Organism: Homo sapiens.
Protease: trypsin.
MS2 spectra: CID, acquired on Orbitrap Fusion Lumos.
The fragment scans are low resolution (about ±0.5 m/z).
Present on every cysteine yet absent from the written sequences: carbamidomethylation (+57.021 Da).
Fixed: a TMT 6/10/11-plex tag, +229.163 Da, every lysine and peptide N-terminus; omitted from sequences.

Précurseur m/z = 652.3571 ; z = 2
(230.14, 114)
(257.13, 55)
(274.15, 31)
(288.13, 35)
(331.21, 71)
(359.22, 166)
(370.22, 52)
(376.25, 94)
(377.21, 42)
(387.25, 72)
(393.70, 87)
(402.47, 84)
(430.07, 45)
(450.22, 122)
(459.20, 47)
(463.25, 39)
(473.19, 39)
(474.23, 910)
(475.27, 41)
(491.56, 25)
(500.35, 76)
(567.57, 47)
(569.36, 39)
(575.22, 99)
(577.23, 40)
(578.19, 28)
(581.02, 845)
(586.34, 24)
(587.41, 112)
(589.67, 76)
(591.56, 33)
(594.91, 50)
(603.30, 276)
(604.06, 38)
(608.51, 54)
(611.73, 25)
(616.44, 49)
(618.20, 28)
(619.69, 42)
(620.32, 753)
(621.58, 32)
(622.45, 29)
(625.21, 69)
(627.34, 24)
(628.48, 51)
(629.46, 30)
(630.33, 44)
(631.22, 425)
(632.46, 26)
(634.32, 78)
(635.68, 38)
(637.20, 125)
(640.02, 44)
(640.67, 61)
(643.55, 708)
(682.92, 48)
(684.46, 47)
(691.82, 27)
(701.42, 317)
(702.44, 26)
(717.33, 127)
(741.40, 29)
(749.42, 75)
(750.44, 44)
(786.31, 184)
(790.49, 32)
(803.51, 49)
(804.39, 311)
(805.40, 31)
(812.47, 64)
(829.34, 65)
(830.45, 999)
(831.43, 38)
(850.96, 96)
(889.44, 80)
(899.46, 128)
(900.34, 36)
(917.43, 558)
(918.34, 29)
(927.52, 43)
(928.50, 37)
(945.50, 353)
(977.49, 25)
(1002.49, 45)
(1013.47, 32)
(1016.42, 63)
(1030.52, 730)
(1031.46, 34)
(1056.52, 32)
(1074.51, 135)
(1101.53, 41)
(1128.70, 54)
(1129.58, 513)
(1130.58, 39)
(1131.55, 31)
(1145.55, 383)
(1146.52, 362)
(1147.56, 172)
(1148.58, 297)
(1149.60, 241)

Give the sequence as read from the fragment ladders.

In neutral form, the 2+ precursor at m/z 652.3571 has a mass of 1302.700 Da.

The y-ion series, read from the C-terminus, with a start of 19.018 (water plus a proton):
y2 274.15: +255.13 = tentatively R + V, order unknown
y3 387.25: +113.10 = L/I
y4 500.35: +113.10 = L/I
y5 587.41: +87.06 = S
y6 701.42: +114.01 = N
y7 830.45: +129.03 = E
y8 945.50: +115.05 = D
Step from the final y ion to the whole peptide (MH+): 358.21 = E with the terminal +229.16

b series from the N-terminal end, starting value H+ (1.007):
b1 359.22: +358.21 = E with the terminal +229.16
b2 474.23: +115.01 = D
b3 603.30: +129.07 = E
b4 717.33: +114.03 = N
b5 804.39: +87.06 = S
b6 917.43: +113.04 = L/I
b7 1030.52: +113.09 = L/I
b8 1129.58: +99.06 = V
What is left from the last b ion to MH+ less water: 156.12 = R

The matched peptide reads EDENSLLVR and has a calculated mass of 1302.698 Da. The masses do not tell L from I, so that choice is not read from the ladders.

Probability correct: 0.99
Fragment ions: 257.13 = y2-17, 274.15 = y2, 331.21 = a1, 359.22 = b1, 370.22 = y3-17, 387.25 = y3, 474.23 = b2, 475.27 = b2 M+1, 500.35 = y4, 569.36 = y5-18, 575.22 = a3, 587.41 = y5, 603.30 = b3, 643.55 = prec-18^2, 701.42 = y6, 702.44 = y6 M+1, 717.33 = b4, 786.31 = b5-18, 804.39 = b5, 805.40 = b5 M+1, 812.47 = y7-18, 830.45 = y7, 831.43 = y7 M+1, 889.44 = a6, 899.46 = b6-18, 917.43 = b6, 918.34 = b6 M+1, 927.52 = y8-18, 945.50 = y8, 1002.49 = a7, 1013.47 = b7-17, 1030.52 = b7, 1031.46 = b7 M+1, 1129.58 = b8, 1130.58 = b8 M+1